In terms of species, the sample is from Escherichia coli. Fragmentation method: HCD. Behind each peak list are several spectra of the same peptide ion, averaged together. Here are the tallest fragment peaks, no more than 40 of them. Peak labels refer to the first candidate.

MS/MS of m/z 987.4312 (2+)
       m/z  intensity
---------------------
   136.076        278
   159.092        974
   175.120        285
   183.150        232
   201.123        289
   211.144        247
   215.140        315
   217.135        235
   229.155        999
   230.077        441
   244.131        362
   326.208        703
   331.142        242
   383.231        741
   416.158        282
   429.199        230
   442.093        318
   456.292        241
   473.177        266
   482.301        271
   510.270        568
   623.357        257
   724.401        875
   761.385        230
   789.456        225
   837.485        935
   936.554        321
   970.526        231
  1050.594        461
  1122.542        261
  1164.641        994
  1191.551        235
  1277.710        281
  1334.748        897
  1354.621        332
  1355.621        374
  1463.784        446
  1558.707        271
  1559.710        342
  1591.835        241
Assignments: y6 761.385, y10 1191.551, y11 +Y 1354.621, y13 +GF 1558.707, b2 +ND 230.077, b3 +W 416.158, b4 +G 473.177, immonium Y 136.076, immonium W 159.092, y11 13C 1355.621, y13 13C 1559.710
Possible peptides: {"NDWGFYDDTVLDEAWK": "90%"}
Theoretical neutral mass: 1972.8479 Da; Matched intensity: 24%; Backbone bonds with an ion: 6 of 15; Protein: Phosphoglycerol transferase I (mdoB, P39401); Residues whose order the peaks leave open: N1-D2, D7-V10, L11-K16